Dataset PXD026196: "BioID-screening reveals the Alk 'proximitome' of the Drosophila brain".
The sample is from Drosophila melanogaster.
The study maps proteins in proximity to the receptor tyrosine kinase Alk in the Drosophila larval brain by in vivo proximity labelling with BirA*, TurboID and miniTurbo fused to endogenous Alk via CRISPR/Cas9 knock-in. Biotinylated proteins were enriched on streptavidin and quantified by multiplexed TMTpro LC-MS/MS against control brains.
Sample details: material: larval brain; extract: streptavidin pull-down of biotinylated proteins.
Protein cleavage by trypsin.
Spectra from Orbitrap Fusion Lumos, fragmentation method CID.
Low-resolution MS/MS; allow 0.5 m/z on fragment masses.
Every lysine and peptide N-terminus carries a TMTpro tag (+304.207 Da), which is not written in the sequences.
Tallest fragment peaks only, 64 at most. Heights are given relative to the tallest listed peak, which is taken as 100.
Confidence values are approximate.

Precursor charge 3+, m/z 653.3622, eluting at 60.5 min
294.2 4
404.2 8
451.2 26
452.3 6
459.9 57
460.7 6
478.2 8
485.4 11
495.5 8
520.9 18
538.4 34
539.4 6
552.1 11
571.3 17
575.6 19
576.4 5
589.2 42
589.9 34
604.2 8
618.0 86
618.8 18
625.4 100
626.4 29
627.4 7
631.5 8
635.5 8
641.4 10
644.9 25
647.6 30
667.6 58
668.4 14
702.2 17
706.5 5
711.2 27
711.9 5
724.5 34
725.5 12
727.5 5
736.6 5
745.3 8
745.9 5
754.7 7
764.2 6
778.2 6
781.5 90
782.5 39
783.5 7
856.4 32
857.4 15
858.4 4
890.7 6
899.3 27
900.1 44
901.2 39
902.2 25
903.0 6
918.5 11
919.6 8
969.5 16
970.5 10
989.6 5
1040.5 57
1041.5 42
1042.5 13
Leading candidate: VYCGEIAHGVSSK [0.99]
Modifications: only the fixed ones | Molecular formula: C74[13C]14H142N18[15N]4O25S | Intensity explained: 70% | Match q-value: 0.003 | Neutral mass: 1957.065 Da
Fragment annotation:
y1: 451.2
y2: 538.4
y3: 625.4
y4: 724.5
y5: 781.5
y6: 918.5
y6²⁺: 459.9
y7: 989.6
y7²⁺: 495.5
y8²⁺: 552.1
y10²⁺: 644.9
y12²⁺: 778.2
b1: 404.2
b4: 727.5
b5: 856.4
b6: 969.5
b6²⁺: 485.4
b7: 1040.5
b7²⁺: 520.9
b8²⁺: 589.2
b9²⁺: 618.0
b10²⁺: 667.6
b11²⁺: 711.2
y4-H2O: 706.5
precursor-H2O³⁺: 647.6
y1+i: 452.3
y3+i: 626.4
y4+i: 725.5
y5+i: 782.5
b5+i: 857.4
b6+i: 970.5
b7+i: 1041.5